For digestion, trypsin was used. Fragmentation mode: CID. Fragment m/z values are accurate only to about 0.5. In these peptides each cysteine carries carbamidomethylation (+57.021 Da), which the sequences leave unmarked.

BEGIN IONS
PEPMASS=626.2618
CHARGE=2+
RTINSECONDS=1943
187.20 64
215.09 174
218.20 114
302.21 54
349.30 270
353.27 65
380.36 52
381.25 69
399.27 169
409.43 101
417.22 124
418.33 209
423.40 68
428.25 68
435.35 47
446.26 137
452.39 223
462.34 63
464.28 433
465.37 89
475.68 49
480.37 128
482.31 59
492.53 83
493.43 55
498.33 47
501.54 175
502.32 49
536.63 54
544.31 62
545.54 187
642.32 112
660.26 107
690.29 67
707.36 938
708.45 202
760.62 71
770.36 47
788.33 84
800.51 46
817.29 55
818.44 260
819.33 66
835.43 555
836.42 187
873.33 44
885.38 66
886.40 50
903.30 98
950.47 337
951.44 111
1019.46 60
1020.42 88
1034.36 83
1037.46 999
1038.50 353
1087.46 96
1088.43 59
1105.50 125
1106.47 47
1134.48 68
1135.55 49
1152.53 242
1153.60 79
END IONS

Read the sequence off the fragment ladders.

The precursor has m/z 626.2618 and charge 2+, which gives a neutral mass of 1250.509 Da.

y series, read from the C-terminus, beginning at water plus a proton (19.018):
y2 218.20: +199.18 = a gap, perhaps A + K/Q
y3 349.30: +131.10 = M
y4 464.28: +114.98 = D
y6 707.36: +243.08 = a gap, perhaps D + K/Q, or E + N, or G + W, or R + S
y7 835.43: +128.07 = K/Q
y8 950.47: +115.04 = D
y9 1037.46: +86.99 = S
y10 1152.53: +115.07 = D
What remains between the final y ion and the whole peptide (MH+)? 98.99 = V

b series | from N-terminus | start H+ (1.007):
b2 215.09: +214.08 = a gap, perhaps D + V, or L/I + T
b3 302.21: +87.12 = S
b4 417.22: +115.01 = D
b6 660.26: +243.04 = a gap, perhaps D + K/Q, or E + N, or G + W, or R + S
b7 788.33: +128.07 = K/Q
b8 903.30: +114.97 = D
b9 1034.36: +131.06 = M
b10 1105.50: +71.14 = A
Whole peptide (MH+, less water) minus the last b ion: 128.01 = K/Q

b 660.26 plus y 707.36 differs from the neutral mass plus two protons by 115.10 = D

The spectrum is assigned to VDSDQDQDMAK, calculated mass 1250.508 Da. These steps cannot tell K from Q.

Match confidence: 99%
Interpreted peaks: 187.20 (a2), 215.09 (b2), 218.20 (y2), 302.21 (b3), 349.30 (y3), 399.27 (b4-H2O), 409.43 (y7-H2O++), 417.22 (b4), 418.33 (y7++), 446.26 (y4-H2O), 464.28 (y4), 465.37 (y4 13C), 475.68 (y8++), 642.32 (b6-H2O), 660.26 (b6), 690.29 (y6-NH3), 707.36 (y6), 708.45 (y6 13C), 770.36 (b7-H2O), 788.33 (b7), 818.44 (y7-NH3), 819.33 (y7-NH3 13C), 835.43 (y7), 836.42 (y7 13C), 885.38 (b8-H2O), 903.30 (b8), 950.47 (y8), 951.44 (y8 13C), 1019.46 (y9-H2O), 1020.42 (y9-NH3), 1034.36 (b9), 1037.46 (y9), 1038.50 (y9 13C), 1087.46 (b10-H2O), 1105.50 (b10), 1106.47 (b10 13C), 1134.48 (y10-H2O), 1152.53 (y10), 1153.60 (y10 13C)